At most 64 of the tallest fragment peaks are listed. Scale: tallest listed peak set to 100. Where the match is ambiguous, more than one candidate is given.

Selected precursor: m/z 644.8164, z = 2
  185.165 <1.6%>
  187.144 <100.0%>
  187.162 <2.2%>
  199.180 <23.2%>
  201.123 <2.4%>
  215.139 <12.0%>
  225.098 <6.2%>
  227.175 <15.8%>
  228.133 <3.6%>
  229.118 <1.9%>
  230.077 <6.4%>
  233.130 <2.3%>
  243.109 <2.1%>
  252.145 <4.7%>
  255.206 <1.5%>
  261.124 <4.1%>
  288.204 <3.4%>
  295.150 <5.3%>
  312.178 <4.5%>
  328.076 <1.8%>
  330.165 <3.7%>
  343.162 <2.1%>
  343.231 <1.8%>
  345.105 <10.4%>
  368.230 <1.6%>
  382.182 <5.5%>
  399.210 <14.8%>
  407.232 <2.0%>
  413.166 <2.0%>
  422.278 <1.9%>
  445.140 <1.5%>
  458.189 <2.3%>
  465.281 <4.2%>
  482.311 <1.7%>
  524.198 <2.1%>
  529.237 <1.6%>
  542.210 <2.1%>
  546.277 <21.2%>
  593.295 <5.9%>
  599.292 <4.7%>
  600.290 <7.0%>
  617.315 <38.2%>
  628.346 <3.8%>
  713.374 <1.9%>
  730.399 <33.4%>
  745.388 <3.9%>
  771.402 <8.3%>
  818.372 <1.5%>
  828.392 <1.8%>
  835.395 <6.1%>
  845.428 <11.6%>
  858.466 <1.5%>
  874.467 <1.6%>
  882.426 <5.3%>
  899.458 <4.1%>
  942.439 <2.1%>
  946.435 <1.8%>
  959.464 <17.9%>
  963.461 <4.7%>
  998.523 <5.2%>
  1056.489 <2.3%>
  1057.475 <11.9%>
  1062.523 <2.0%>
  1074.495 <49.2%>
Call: TIDNDLAFSHR, 0.99
Mods: none
Precursor error: -2.0 ppm
Share of listed intensity explained: 72%
Taxon: Leishmania mexicana
Residues whose order the peaks leave open: T1-I2, H10-R11
Ion assignments:
a2	187.144
internal-ID-CO	201.123
b2	215.139
internal-SH	225.098
internal-ID	229.118
internal-DN	230.077
y2-NH3	295.150
y2	312.178
b3	330.165
internal-IDN	343.162
internal-DND	345.105
y3-NH3	382.182
y3	399.210
internal-IDND	458.189
y9-NH3(2+)	529.237
b5-NH3	542.210
y4	546.277
y5-NH3	600.290
y5	617.315
y6-NH3	713.374
y6	730.399
y7-NH3	828.392
y7	845.428
y8-NH3	942.439
y8	959.464
y9-H2O	1056.489
y9-NH3	1057.475
y9	1074.495

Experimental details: The sample under study is from Leishmania mexicana MHOM/GT/2001/U1103. Experimental condition: strain: MHOM/GT/2001/U1103 Cas9 T7; material: flagellar skeletons (axonemes) of promastigotes; genotype: parental (Cas9 T7); extract: detergent- and salt-insoluble flagellar skeleton fraction. Cleaved with trypsin. Fragmentation was carried out by HCD, with Q Exactive as the instrument.